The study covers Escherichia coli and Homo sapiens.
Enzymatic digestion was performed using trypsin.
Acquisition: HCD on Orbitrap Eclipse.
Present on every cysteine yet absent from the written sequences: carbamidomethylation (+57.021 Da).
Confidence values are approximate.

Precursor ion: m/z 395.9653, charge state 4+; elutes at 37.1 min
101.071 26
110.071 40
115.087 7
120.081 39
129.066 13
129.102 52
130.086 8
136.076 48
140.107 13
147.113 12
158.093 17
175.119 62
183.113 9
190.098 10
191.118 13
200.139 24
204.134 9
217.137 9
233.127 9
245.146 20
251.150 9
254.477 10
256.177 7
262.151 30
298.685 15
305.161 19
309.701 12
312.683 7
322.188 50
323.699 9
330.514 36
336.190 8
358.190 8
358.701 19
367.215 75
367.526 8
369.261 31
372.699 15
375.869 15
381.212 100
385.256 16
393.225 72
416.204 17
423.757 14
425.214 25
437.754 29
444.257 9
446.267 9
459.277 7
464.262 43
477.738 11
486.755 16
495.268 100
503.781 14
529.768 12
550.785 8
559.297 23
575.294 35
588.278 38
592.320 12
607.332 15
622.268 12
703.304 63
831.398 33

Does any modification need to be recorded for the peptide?
No modifications to list.

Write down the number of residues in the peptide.
Length: 13 residues.

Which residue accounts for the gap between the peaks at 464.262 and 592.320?
The step is 128.058; glutamine (Q) has residue mass 128.059 and matches it.

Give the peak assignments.
m/z 101.071: Q immonium
m/z 110.071: H immonium
m/z 120.081: F immonium
m/z 158.093: y1-NH3
m/z 175.119: y1
m/z 251.150: int(HL)
m/z 254.477: b6^3
m/z 305.161: y2-NH3
m/z 312.683: b5^2
m/z 322.188: y2
m/z 330.514: b8^3
m/z 372.699: b6-NH3^2
m/z 381.212: b6^2
m/z 393.225: y3
m/z 437.754: b7^2
m/z 464.262: y4
m/z 486.755: b8-NH3^2
m/z 495.268: b8^2
m/z 550.785: b9-NH3^2
m/z 559.297: b9^2
m/z 575.294: y5-NH3
m/z 592.320: y5
m/z 607.332: b5-NH3

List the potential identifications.
DRRPVHLDQAAFR
Estimated confidence: very strong, 99%
Likely interfering peptide: GANLKDYYSR [z=3] - b2 129.066, y2 262.151, y3 425.214, y4 588.278, y5 703.304, y6 831.398